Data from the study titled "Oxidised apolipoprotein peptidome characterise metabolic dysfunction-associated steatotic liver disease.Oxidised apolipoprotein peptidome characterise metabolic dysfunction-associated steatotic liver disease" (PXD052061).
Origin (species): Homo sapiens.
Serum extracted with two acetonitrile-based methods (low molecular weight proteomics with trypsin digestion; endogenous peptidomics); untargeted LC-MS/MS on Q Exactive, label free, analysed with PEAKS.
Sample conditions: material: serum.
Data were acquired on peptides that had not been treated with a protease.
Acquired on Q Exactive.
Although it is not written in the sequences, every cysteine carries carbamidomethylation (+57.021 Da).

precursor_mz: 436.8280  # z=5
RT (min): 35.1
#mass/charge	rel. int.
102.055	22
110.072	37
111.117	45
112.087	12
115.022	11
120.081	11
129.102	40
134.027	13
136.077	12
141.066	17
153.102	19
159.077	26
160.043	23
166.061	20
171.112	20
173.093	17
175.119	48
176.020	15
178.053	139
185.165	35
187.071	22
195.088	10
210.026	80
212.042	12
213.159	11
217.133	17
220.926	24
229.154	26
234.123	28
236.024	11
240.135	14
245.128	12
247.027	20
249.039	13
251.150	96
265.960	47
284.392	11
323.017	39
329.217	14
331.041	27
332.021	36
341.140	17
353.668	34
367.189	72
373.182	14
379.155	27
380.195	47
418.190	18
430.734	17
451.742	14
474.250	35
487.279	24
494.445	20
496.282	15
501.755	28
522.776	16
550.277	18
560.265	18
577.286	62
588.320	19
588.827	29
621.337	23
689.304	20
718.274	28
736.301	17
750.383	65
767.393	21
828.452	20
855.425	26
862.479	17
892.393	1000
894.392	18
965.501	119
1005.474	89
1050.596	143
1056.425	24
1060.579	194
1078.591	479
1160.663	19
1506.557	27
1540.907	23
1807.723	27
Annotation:
175.12 y1 +R
577.29 y4 +MRD
353.67 y5^2 +E
418.19 y6^2 +E
892.39 y7 +G
1005.47 y8 +L
965.50 y16^2
251.15 b2 +LH
380.20 b3 +E
621.34 b5 +LQ
750.38 b6 +E
496.28 b8^2 +KL
1078.59 b9 +S
588.32 b10^2 +P
560.27 y4-NH3
689.30 y5-NH3
430.73 b7-H2O^2
487.28 b8-H2O^2
1060.58 b9-H2O
1050.60 a9
159.08 internal-GE-CO
171.11 internal-LG
187.07 internal-GE
329.22 internal-KLS
102.06 E immonium
110.07 H immonium
112.09 R-NH3 immonium
Suggested sequence: LHELQEKLSPLGEEMRDR (confidence 0.99)
Calculated monoisotopic mass: 2179.1056 Da; Intensity explained: 66%; Cleavages seen: 12 of 17; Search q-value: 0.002; Order not fixed by the main ion series: L1-H2, L4-Q5, K7-L8, M15-D17